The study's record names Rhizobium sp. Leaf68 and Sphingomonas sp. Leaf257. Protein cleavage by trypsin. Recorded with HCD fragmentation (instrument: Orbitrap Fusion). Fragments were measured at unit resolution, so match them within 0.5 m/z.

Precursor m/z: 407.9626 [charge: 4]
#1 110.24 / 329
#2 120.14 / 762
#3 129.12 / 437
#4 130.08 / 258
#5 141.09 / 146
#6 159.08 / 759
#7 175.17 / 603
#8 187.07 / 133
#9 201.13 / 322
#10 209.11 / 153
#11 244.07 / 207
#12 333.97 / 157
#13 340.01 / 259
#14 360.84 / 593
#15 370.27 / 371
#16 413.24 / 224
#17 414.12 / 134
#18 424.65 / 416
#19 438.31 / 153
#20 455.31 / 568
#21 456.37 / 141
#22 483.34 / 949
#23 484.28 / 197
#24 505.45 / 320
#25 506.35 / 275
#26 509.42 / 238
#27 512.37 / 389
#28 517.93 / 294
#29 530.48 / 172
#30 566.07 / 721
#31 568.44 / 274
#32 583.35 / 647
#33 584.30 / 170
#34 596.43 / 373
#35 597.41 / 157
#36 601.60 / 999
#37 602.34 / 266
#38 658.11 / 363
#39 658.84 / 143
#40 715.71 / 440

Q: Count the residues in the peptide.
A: It has 14 residues.

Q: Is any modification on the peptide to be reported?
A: Nope.

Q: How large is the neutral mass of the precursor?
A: From (m/z − 1.00728) × 4 we get 1627.821 Da.

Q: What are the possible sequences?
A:
#1 AGADLAAYREWLHR: high

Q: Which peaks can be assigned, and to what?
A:
y1 +R: 175.17
y7(2+): 530.48
y8(2+) +A: 566.07
y9(2+) +A: 601.60
y10(2+) +L: 658.11
y11(2+) +D: 715.71
b2 +AG: 129.12
imm(H): 110.24
imm(W): 159.08

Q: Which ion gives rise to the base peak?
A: The m/z 601.60 peak is y9(2+), meaning the last 9 residues (AAYREWLHR), charge 2+.

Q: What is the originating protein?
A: Glutamate-1-semialdehyde 2,1-aminomutase (NS319_05055, A0A147I2G8, Sphingomonas sanguinis), residues 308 to 321.

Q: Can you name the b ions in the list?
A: b2.